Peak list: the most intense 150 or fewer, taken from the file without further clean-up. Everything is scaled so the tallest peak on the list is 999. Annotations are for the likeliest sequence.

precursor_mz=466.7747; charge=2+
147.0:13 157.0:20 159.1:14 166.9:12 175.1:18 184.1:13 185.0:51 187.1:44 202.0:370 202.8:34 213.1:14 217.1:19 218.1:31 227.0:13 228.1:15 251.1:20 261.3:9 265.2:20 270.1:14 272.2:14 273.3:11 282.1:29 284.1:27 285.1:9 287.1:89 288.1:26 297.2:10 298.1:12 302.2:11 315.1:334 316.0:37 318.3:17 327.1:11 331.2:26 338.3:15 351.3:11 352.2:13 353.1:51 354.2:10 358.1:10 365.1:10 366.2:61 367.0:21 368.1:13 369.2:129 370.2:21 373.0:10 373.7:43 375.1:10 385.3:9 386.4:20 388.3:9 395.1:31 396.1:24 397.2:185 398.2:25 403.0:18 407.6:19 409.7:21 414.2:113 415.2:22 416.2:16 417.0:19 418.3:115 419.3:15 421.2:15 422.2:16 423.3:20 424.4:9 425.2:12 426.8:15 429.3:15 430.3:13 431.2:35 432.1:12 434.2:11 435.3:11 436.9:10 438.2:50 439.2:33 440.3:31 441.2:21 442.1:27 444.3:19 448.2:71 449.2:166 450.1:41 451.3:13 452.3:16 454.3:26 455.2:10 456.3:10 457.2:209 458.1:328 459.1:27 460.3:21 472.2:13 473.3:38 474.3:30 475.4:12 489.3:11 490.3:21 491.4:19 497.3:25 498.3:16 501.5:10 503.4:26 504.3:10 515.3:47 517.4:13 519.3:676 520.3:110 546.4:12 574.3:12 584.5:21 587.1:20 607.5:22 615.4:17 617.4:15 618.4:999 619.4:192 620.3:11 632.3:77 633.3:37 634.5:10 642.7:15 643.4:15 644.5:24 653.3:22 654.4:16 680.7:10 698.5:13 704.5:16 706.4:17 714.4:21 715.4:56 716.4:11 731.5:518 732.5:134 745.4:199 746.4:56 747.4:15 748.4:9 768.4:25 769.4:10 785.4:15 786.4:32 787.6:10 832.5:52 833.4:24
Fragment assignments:
* 218.1 = y2
* 331.2 = y3
* 418.3 = y4
* 519.3 = y5
* 618.4 = y6
* 731.5 = y7
* 202.0 = b2
* 315.1 = b3
* 414.2 = b4
* 515.3 = b5
* 715.4 = b7
* 786.4 = b8
* 185.0 = b2-17
* 397.2 = b4-17
* 497.3 = b5-18
* 768.4 = b8-18
* 287.1 = a3
* 458.1 = p-18^2
* 398.2 = b4-17+i
* 415.2 = b4+i
* 419.3 = y4+i
* 520.3 = y5+i
* 619.4 = y6+i
* 716.4 = b7+i
* 732.5 = y7+i
* 769.4 = b8-18+i
Peptide: SNIVTSLAK, 0.99
Mods: none
Monoisotopic mass: 931.5338 Da
Precursor error: +1.1 ppm
Protein match: Molybdopterin molybdenumtransferase (HNR31_001673, A0A7V9Z6C2)
Location: 378-386
Taxon: Thermaerobacillus caldiproteolyticus
Precursor neutral mass: 931.535 Da
Residues whose order the peaks leave open: S1-N2

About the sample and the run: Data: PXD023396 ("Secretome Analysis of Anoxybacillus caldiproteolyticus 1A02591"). Sample organism: Thermaerobacillus caldiproteolyticus. Sample details: strain: 1A02591; material: culture supernatant (secretome); medium: casein medium (0.3% casein, 0.2% yeast extract, artificial seawater, pH 7.5); time: 12 h growth at 55°C; extract: TCA/acetone precipitated proteins, trypsin digest; genome: JAEILW000000000. Enzyme used for proteolysis: trypsin. Acquired on LTQ Orbitrap Elite with CID. Fragment masses are of low resolution, good to about 0.5 m/z.